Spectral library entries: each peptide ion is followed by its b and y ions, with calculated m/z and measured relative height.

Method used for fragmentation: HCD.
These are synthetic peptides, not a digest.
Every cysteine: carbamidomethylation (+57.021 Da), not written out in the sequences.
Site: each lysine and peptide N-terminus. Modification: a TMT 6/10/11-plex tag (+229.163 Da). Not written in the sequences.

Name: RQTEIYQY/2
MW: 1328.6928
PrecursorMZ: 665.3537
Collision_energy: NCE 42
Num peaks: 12
182.0812 190 y1
310.1397 30 y2
372.7137 999 b4(2+)
386.2713 150 b1
429.2558 180 b5(2+)
510.7874 80 b6(2+)
514.3299 20 b2
574.8167 30 b7(2+)
615.3776 60 b3
744.4202 889 b4
857.5042 250 b5
1020.5676 80 b6

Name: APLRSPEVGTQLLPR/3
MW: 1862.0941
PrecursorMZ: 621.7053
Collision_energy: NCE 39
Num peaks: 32
175.1190 380 y1
272.1717 490 y2
301.2073 599 b1
334.2263 639 b4(2+)
377.7423 170 b5(2+)
385.2558 130 y3
398.2601 50 b2
426.2687 20 b6(2+)
490.7899 370 b7(2+)
498.3398 150 y4
511.3441 200 b3
540.3242 100 b8(2+)
555.3193 50 y10(2+)
568.8349 170 b9(2+)
619.3588 270 b10(2+)
626.3984 140 y5
667.4453 20 b4
676.8859 20 y12(2+)
683.3880 999 b11(2+)
727.4461 110 y6
733.4279 10 y13(2+)
739.9301 490 b12(2+)
781.9543 340 y14(2+)
784.4676 460 y7
796.4721 150 b13(2+)
844.9985 90 b14(2+)
883.5359 300 y8
1012.5786 70 y9
1109.6313 260 y10
1196.6633 140 y11
1237.7102 20 b10
1365.7688 20 b11

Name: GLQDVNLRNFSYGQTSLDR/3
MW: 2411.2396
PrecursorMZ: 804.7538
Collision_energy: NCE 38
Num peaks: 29
175.1190 999 y1
202.1186 10 y3(2+)
287.1917 260 b1
290.1459 70 y2
400.2757 260 b2
403.2299 60 y3
470.2302 20 y8(2+)
490.2620 70 y4
528.3343 210 b3
563.3325 50 b8(2+)
591.3097 90 y5
620.3540 50 b9(2+)
643.3613 969 b4
693.8882 30 b10(2+)
719.3682 40 y6
722.3524 20 y12(2+)
737.4042 100 b11(2+)
742.4297 160 b5
776.3897 130 y7
818.9359 30 b12(2+)
847.4466 70 b13(2+)
856.4726 290 b6
885.4501 70 y15(2+)
911.4759 40 b14(2+)
939.4531 90 y8
969.5566 70 b7
1026.4851 140 y9
1173.5535 80 y10
1287.5964 90 y11

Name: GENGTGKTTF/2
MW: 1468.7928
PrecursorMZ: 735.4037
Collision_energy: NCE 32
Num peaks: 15
287.1917 140 b1
416.2343 490 b2
530.2772 340 b3
551.8165 669 b7(2+)
587.2986 170 b4
602.3403 719 b8(2+)
652.8641 999 b9(2+)
688.3463 280 b5
725.4395 120 y4
745.3678 170 b6
782.4610 330 y5
883.5087 200 y6
940.5301 420 y7
1054.5730 529 y8
1183.6156 80 y9

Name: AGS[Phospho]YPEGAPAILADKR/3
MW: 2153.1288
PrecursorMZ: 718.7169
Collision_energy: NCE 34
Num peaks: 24
175.1190 120 y1
266.6920 999 y2(2+)
301.2073 110 b1
324.2055 30 y3(2+)
358.2288 100 b2
359.7241 20 y4(2+)
416.2661 40 y5(2+)
472.8082 20 y6(2+)
532.3768 210 y2
556.8531 280 y8(2+)
620.8824 130 y10(2+)
647.4038 30 y3
685.4037 40 y11(2+)
688.2905 30 b4
718.4409 60 y4
733.9301 200 y12(2+)
815.4617 80 y13(2+)
831.5250 60 y5
971.4073 10 b7
1015.6461 20 y7
1042.4445 50 b8
1112.6989 110 y8
1240.7574 20 y10
1466.8528 20 y12

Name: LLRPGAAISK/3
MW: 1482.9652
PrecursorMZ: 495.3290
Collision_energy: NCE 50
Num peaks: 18
306.7234 60 b3(2+)
343.2543 999 b1
376.2757 300 y1
383.7605 30 b5(2+)
419.2790 80 b6(2+)
454.7976 70 b7(2+)
456.3383 450 b2
463.3078 749 y2
511.3396 10 b8(2+)
576.3918 170 y3
612.4395 40 b3
647.4290 100 y4
718.4661 50 y5
766.5137 20 b5
775.4875 70 y6
837.5508 70 b6
872.5403 70 y7
908.5879 50 b7

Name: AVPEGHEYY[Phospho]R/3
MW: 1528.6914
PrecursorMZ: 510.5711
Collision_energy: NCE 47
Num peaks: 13
175.1190 230 y1
301.2073 849 b1
400.2757 999 b2
410.7294 10 b6(2+)
418.1486 80 y2
424.1604 40 y5(2+)
497.3285 20 b3
581.2119 190 y3
626.3711 110 b4
683.3926 100 b5
710.2545 70 y4
847.3134 10 y5
904.3349 20 y6

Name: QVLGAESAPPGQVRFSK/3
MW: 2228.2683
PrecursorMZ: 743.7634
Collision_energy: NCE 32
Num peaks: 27
358.2288 889 b1
376.2757 110 y1
433.2765 40 y5(2+)
457.2972 719 b2
463.3078 90 y2
525.8165 20 y7(2+)
570.3813 559 b3
574.3429 90 y8(2+)
610.3762 110 y3
622.8693 999 y9(2+)
627.4027 190 b4
658.3878 210 y10(2+)
698.4398 220 b5
701.9039 629 y11(2+)
766.4252 280 y12(2+)
801.9437 160 y13(2+)
810.4570 70 b14(2+)
827.4824 230 b6
830.4544 769 y14(2+)
886.9965 599 y15(2+)
914.5145 170 b7
936.5306 480 y16(2+)
985.5516 350 b8
1050.6257 20 y7
1147.6785 60 y8
1244.7313 130 y9
1402.8004 30 y11

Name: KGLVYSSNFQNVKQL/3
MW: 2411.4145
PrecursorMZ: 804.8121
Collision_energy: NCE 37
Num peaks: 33
132.1019 20 y1
260.1605 30 y2
294.2177 30 b1(2+)
322.7284 110 b2(2+)
379.2704 599 b3(2+)
428.8047 779 b4(2+)
479.7978 10 y6(2+)
510.3363 559 b5(2+)
553.8524 529 b6(2+)
587.4281 120 b1
597.3683 450 b7(2+)
617.4184 749 y3
644.4496 60 b2
654.3898 999 b8(2+)
716.4868 260 y4
727.9240 370 b9(2+)
757.5336 200 b3
791.9533 250 b10(2+)
830.5297 480 y5
848.9748 200 b11(2+)
856.6021 220 b4
898.5090 50 b12(2+)
958.5883 220 y6
1019.6653 110 b5
1105.6567 100 y7
1106.6974 100 b6
1193.7294 30 b7
1219.6996 50 y8
1306.7317 40 y9
1307.7723 140 b8
1393.7637 50 y10
1454.8408 40 b9
1556.8270 40 y11

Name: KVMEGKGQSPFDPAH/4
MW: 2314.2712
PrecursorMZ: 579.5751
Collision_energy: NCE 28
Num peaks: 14
156.0768 380 y1
227.1139 30 y2
324.1666 210 y3
343.7519 10 b2(2+)
409.2721 10 b3(2+)
473.7934 20 b4(2+)
515.9845 30 b8(3+)
544.9952 80 b9(3+)
626.3689 50 b11(3+)
664.7112 999 b12(3+)
697.0621 70 b13(3+)
720.7412 280 b14(3+)
816.9891 20 b9(2+)
996.5632 30 b12(2+)

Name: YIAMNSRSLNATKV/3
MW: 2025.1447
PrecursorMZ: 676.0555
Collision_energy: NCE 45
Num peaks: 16
118.0863 30 y1
393.2336 999 b1
475.3441 280 y2
506.3176 599 b2
533.2892 100 b7(2+)
576.3918 250 y3
577.3547 929 b3
647.4290 210 y4
690.3688 60 b10(2+)
708.3952 340 b4
760.9244 40 y12(2+)
761.4719 170 y5
822.4381 200 b5
874.5559 70 y6
909.4702 80 b6
961.5880 90 y7

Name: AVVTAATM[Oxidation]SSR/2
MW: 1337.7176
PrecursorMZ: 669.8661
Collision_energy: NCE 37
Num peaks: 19
175.1190 470 y1
262.1510 160 y2
301.2073 999 b1
349.1830 150 y3
400.2757 899 b2
499.3441 579 b3
597.2661 10 y5
600.3918 420 b4
668.3032 20 y6
671.4290 519 b5
739.3403 50 y7
742.4661 569 b6
840.3880 120 y8
843.5137 310 b7
939.4564 110 y9
990.5491 20 b8
1038.5248 100 y10
1077.5812 20 b9
1164.6132 30 b10

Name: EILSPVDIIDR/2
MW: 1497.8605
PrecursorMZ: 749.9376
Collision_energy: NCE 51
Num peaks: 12
175.1190 789 y1
290.1459 80 y2
316.1741 20 y5(2+)
359.2128 999 b1
403.2299 40 y3
472.2969 450 b2
516.3140 240 y4
585.3809 260 b3
631.3409 20 y5
672.4130 210 b4
827.4622 20 y7
983.5611 30 b7

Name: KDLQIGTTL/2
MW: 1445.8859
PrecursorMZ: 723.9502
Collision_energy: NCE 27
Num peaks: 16
233.1496 150 y2
334.1973 30 y3
391.2187 20 y4
472.3025 380 b4(2+)
504.3028 90 y5
528.8445 769 b5(2+)
557.3552 340 b6(2+)
587.4281 30 b1
607.8791 979 b7(2+)
632.3614 20 y6
658.4030 999 b8(2+)
702.4550 220 b2
745.4454 60 y7
815.5391 30 b3
943.5977 90 b4
1056.6818 50 b5